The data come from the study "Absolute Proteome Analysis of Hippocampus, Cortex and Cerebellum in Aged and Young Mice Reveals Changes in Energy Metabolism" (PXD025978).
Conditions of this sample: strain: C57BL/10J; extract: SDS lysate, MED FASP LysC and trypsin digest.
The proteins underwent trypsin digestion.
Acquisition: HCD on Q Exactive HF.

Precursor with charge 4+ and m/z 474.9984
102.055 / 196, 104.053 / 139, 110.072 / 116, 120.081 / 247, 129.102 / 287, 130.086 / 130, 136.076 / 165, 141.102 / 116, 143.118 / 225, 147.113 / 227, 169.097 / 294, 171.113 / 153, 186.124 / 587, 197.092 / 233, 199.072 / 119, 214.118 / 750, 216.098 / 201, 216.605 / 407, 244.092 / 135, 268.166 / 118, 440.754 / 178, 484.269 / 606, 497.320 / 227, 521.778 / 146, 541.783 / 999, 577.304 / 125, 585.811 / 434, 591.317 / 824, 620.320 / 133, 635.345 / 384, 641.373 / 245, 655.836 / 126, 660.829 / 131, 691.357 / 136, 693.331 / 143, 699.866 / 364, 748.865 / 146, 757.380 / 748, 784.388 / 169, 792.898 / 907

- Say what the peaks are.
  102.055 → E immonium
104.053 → M immonium
129.102 → y1-18
130.086 → y1-17
143.118 → internal VA-28
147.113 → y1
171.113 → internal VA
186.124 → a2
197.092 → b2-17
214.118 → b2
497.320 → y4
521.778 → y9^2
577.304 → y10-17^2
585.811 → y10^2
635.345 → y11^2
641.373 → y6
691.357 → y12-17^2
699.866 → y12^2
748.865 → y13-17^2
757.380 → y13^2
784.388 → y14-17^2
792.898 → y14^2

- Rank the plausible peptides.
  VNVADEVQRNMGSPRPK
Conf.: high
Also possible: none in contention